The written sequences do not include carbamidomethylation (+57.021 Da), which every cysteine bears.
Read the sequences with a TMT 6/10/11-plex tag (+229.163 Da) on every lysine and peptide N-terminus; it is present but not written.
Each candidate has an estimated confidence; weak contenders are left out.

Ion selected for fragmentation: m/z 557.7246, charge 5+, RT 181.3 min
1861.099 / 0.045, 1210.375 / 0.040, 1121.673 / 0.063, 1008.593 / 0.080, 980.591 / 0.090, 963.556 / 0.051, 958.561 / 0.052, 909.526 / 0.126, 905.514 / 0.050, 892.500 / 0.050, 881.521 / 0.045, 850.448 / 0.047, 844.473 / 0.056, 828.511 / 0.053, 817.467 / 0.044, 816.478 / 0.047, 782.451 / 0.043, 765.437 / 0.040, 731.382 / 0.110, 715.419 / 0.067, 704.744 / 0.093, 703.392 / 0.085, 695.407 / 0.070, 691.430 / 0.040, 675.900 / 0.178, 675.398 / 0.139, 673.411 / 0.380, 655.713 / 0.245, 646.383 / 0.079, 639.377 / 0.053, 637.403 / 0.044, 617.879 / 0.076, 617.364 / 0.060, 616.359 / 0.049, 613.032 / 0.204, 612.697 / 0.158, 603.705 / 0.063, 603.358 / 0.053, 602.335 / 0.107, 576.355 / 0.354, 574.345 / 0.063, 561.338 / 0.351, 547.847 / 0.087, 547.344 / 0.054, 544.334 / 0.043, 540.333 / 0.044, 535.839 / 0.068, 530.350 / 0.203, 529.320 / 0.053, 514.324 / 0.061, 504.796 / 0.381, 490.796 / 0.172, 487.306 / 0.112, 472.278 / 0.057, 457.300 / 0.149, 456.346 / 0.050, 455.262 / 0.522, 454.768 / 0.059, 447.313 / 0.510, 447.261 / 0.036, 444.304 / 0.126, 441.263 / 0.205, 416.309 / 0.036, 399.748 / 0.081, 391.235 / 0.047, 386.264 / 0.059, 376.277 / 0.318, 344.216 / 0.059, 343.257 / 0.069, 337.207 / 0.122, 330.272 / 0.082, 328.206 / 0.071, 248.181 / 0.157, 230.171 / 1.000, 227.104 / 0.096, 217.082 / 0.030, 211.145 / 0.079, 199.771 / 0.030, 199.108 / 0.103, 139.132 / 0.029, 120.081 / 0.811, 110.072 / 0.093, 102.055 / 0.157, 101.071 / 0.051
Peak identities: y1 = 376.277; y2 = 447.313; y3 = 576.355; y4 = 673.411; y4^2 = 337.207; b1 = 386.264; b4^2 = 391.235; b5 = 909.526; b5^2 = 455.262; b6 = 1008.593; b6^2 = 504.796; b7 = 1121.673; b7^2 = 561.338; b8^2 = 617.879; b9^2 = 675.398; b11^3 = 612.697; b12^3 = 655.713; b13^3 = 704.744; y4-H2O^2 = 328.206; b3-NH3 = 617.364; b5-NH3 = 892.500; a5 = 881.521; a6 = 980.591; internal-PE-CO = 199.108; internal-PE = 227.104; internal-EK = 487.306; internal-DEK = 602.335; internal-IDEK = 715.419; internal-DEKE = 731.382; imm. Q = 101.071; imm. E = 102.055; imm. F = 120.081; whole tag = 230.171; b11^3 iso1 = 613.032; b9^2 iso1 = 675.900
Best match: RFTFQVLIDEKEFPEAK
Reliability: 0.99
PTMs: only the fixed ones; Elemental formula: C122[13C]12H209N26[15N]3O34; Monoisotopic mass: 2783.5830 Da; Error: +1.3 ppm; Bond coverage: 13 of 16; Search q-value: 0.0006; From protein: Interferon-induced, double-stranded RNA-activated protein kinase (Eif2ak2, Q03963); Location: 39-55; Residues the ladder does not order: F2-F4, E10-K11

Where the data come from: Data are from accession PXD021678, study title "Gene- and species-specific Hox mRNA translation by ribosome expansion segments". The material is from Mus musculus. The study asks how a stem-loop in the 5' UTR of mouse Hoxa9 mRNA recruits ribosomes through rRNA expansion segment ES9S. RNA-protein complexes were pulled down with 4xS1m-aptamer fusion RNAs (Hoxa9 elements P3 and P4 in C3H/10T1/2 cell lysate; Hoxa9 IRES180 and an unrelated viral IRES in E11.5 embryo lysate) against an aptamer-only control, and quantified by TMT 6plex. Conditions of this sample: strain: C3H/10T1/2; material: cell lysate; extract: 4xS1m aptamer RNA pulldown, RNase A eluate. The digestion used trypsin. Mass spectrometer: LTQ Orbitrap Elite. Fragmentation method: HCD.